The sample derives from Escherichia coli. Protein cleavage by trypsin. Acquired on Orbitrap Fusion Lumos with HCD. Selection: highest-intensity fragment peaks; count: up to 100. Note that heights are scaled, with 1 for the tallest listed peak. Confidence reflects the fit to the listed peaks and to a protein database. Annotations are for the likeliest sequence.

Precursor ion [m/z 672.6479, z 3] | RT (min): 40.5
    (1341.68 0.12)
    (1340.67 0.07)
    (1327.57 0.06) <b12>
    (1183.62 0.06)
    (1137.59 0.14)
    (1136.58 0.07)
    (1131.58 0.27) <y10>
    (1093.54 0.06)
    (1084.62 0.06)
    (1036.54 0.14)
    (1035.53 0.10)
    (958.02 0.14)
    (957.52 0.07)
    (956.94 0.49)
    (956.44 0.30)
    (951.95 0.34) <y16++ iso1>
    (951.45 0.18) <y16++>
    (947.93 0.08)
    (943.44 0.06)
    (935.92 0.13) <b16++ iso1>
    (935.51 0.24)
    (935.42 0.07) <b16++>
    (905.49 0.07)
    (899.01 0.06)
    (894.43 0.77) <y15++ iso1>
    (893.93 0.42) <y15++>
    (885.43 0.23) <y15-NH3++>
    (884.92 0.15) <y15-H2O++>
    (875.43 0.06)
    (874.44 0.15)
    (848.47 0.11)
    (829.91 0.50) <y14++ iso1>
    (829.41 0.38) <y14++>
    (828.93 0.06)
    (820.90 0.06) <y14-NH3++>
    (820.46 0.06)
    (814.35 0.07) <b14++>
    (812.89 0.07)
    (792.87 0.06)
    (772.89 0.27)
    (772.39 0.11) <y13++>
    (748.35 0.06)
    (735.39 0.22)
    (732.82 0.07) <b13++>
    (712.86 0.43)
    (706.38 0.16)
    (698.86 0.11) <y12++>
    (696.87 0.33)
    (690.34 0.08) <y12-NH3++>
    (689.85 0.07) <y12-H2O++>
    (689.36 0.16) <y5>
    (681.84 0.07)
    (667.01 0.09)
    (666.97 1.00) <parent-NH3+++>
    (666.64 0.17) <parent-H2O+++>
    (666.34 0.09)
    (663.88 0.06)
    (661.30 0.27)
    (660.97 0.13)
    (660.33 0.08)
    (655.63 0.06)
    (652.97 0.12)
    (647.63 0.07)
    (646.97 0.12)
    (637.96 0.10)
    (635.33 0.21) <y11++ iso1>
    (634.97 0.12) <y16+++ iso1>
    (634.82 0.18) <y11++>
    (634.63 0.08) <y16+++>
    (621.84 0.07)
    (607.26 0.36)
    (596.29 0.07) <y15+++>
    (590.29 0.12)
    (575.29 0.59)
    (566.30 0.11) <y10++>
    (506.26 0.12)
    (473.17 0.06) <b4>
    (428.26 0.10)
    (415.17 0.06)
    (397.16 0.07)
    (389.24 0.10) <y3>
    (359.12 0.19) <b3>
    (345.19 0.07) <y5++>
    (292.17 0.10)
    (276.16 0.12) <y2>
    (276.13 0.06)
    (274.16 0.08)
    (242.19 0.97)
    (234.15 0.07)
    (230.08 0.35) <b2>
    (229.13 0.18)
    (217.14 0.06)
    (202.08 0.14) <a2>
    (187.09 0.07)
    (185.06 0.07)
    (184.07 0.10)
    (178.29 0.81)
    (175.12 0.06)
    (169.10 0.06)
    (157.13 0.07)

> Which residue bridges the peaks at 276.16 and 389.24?
A gap of 113.08 fits leucine or isoleucine (L/I), residue mass 113.08.

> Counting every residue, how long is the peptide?
Peptide length = 17 residues.

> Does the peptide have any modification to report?
No, none to report.

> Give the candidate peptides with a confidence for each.
NDENFQHGGTNIHYLEK (0.99)